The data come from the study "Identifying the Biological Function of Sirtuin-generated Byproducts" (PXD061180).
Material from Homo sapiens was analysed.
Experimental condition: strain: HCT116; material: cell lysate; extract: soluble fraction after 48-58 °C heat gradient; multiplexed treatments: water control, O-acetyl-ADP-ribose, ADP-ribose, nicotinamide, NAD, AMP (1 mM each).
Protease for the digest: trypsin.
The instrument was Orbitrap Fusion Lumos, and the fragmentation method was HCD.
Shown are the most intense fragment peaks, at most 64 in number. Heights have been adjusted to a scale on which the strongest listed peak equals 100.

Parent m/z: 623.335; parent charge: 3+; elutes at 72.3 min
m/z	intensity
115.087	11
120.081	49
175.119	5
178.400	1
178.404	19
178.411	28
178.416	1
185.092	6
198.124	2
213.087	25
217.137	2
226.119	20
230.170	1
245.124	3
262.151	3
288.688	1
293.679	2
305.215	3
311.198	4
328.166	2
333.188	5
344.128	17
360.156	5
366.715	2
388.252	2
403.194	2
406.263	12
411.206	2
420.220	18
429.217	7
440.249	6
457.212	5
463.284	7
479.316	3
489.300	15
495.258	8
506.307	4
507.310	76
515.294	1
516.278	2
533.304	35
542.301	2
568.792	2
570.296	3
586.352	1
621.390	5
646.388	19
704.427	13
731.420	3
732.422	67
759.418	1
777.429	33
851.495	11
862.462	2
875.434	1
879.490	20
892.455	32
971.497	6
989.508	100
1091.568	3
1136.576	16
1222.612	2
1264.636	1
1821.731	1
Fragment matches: y1 +R at 175.119, y2 +S at 262.151, y3 +A at 333.188, y4 +S at 420.220, y5 +L at 533.304, y6 +I at 646.388, y7 +M at 777.429, y8 +D at 892.455, y9 +P at 989.508, y9^2+ at 495.258, y10 +F at 1136.576, y10^2+ at 568.792, y11 +Q at 1264.636, b1 +[TMTpro]-T at 406.263, b2 +T at 507.310, b4 +PQ at 732.422, b5 +F at 879.490, b7 +PD at 1091.568, b8 +M at 1222.612, y2-NH3 at 245.124, y4-NH3 at 403.194, y5-H2O at 515.294, y5-NH3 at 516.278, y7-H2O at 759.418, y8-NH3 at 875.434, y9-H2O at 971.497, b2-H2O at 489.300, b3-H2O at 586.352, b5-NH3 at 862.462, a2 at 479.316, a4 at 704.427, a5 at 851.495, int PD-CO at 185.092, int PQ-CO at 198.124, int PD at 213.087, int PQ at 226.119, int PDM at 344.128, int FPD at 360.156, int PDMI at 457.212, int PDMIL at 570.296, immonium F at 120.081, cleaved tag at 305.215
Interpretation: [TMTpro]-TTPQFPDMILSASR
Est. probability: 99%
Close rivals: none in contention
Calculated monoisotopic mass: 1866.9834 Da | Matched intensity: 85% | Bonds covered: 13 of 13 | Species: Homo sapiens | Measured neutral mass: 1866.983 Da | Order not shown by the fragments: none